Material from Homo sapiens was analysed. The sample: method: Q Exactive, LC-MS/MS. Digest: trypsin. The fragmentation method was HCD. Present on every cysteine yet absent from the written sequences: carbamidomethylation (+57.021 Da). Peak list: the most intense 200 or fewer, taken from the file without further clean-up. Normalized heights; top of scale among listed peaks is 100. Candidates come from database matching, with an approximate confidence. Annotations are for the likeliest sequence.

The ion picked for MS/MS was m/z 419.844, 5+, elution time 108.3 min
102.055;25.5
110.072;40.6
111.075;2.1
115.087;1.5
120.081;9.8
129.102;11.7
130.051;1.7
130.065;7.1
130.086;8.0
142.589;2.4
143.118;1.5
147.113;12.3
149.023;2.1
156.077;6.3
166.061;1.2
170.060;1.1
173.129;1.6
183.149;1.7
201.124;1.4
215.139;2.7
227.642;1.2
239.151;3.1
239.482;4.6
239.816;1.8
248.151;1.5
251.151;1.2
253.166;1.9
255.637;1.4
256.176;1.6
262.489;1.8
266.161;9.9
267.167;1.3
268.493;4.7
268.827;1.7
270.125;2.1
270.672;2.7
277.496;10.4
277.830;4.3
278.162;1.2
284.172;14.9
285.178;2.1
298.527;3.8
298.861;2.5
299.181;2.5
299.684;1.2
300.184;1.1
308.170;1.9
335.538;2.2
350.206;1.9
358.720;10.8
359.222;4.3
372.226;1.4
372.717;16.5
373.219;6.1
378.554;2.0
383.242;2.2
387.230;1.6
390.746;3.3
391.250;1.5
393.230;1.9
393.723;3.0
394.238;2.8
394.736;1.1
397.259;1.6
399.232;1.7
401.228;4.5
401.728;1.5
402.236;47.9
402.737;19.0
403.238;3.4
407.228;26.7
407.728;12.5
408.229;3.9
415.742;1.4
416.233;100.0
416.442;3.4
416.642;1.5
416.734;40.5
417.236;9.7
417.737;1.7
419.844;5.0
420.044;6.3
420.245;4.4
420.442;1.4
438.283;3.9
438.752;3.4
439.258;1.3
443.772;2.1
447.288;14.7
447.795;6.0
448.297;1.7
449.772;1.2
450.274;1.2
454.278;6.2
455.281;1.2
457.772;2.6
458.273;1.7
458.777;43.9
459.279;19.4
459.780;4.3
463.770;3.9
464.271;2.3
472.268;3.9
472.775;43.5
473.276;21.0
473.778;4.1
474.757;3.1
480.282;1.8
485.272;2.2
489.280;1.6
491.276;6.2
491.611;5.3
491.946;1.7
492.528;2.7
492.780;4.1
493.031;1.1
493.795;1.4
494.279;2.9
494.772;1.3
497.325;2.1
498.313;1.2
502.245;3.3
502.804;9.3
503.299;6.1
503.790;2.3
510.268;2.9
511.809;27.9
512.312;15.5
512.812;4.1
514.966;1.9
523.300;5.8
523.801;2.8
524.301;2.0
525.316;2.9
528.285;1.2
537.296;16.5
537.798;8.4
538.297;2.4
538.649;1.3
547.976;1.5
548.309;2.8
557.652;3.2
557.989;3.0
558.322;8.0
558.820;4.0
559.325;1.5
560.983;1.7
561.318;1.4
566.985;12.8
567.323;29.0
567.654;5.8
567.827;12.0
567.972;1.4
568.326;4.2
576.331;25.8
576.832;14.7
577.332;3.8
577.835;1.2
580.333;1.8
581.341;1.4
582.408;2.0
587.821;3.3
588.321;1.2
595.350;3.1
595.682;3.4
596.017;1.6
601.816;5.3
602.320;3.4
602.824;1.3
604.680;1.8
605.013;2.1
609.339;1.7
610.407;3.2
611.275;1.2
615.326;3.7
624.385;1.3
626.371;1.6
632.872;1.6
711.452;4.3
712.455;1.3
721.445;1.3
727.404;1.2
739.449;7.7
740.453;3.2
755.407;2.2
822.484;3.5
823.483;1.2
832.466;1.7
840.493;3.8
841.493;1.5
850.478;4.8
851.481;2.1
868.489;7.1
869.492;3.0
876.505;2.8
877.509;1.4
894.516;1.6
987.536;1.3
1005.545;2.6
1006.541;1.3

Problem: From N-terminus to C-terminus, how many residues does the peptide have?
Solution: 19 residues in total.

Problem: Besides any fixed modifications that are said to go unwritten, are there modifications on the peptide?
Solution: No, none.

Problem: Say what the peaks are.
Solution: 102.055: immonium E, 110.072: immonium H, 111.075: immonium H isotope, 120.081: b2-NH3^2+, 129.102: y1-H2O, 130.086: y1-NH3, 142.589: y2^2+, 147.113: y1, 173.129: SL-CO internal, 201.124: SL internal, 227.642: y4^2+, 239.151: b2-NH3, 251.151: IH internal, 256.176: b2, 266.161: y2-H2O, 267.167: y2-H2O isotope, 270.672: b5^2+, 284.172: y2, 285.178: y2 isotope, 298.527: y8^3+, 298.861: y8^3+ isotope, 299.181: b6^2+, 299.684: b6^2+ isotope, 308.170: GIH internal, 372.717: b7^2+, 373.219: b7^2+ isotope, 390.746: y7^2+, 391.250: y7^2+ isotope, 397.259: y3, 407.228: b8-H2O^2+, 407.728: b8-H2O^2+ isotope, 408.229: b8-H2O^2+ 2nd isotope, 416.233: b8^2+, 416.442: precursor-NH3^5+, 416.642: precursor-NH3^5+ isotope, 416.734: b8^2+ isotope, 417.236: b8^2+ 2nd isotope, 417.737: b8^2+ 3rd isotope, 419.844: precursor^5+, 420.044: precursor^5+ isotope, 420.245: precursor^5+ 2nd isotope, 420.442: precursor^5+ 3rd isotope, 447.288: y8^2+, 454.278: y4, 455.281: y4 isotope, 463.770: b9-H2O^2+, 464.271: b9-H2O^2+ isotope, 472.775: b9^2+, 473.276: b9^2+ isotope, 473.778: b9^2+ 2nd isotope, 491.276: b13^3+, 491.611: b13^3+ isotope, 491.946: b13^3+ 2nd isotope, 502.804: y9-H2O^2+, 503.299: y9-NH3^2+, 511.809: y9^2+, 512.312: y9^2+ isotope, 512.812: y9^2+ 2nd isotope, 525.316: y5, 537.296: b10^2+, 537.798: b10^2+ isotope, 538.297: b10^2+ 2nd isotope, 547.976: b15^3+, 548.309: b15^3+ isotope, 566.985: b16^3+, 567.323: y10-H2O^2+, 567.827: y10-H2O^2+ isotope, 568.326: y10-H2O^2+ 2nd isotope, 576.331: y10^2+, 576.832: y10^2+ isotope, 577.332: y10^2+ 2nd isotope, 577.835: y10^2+ 3rd isotope, 580.333: b6-NH3, 581.341: b6-NH3 isotope, 601.816: b11^2+, 602.320: b11^2+ isotope, 602.824: b11^2+ 2nd isotope, 604.680: b17^3+, 605.013: b17^3+ isotope, 624.385: y6, 632.872: y11^2+, 727.404: b7-NH3

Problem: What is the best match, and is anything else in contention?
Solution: {"VRAGRGFSLEELRVAGIHK": "confident"}

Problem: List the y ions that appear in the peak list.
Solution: y1, y2, y3, y4, y5, y6, y7, y8, y9, y10 and y11.

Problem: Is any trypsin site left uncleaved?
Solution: Missed cleavage count: 3; located after R2, R5 and R13.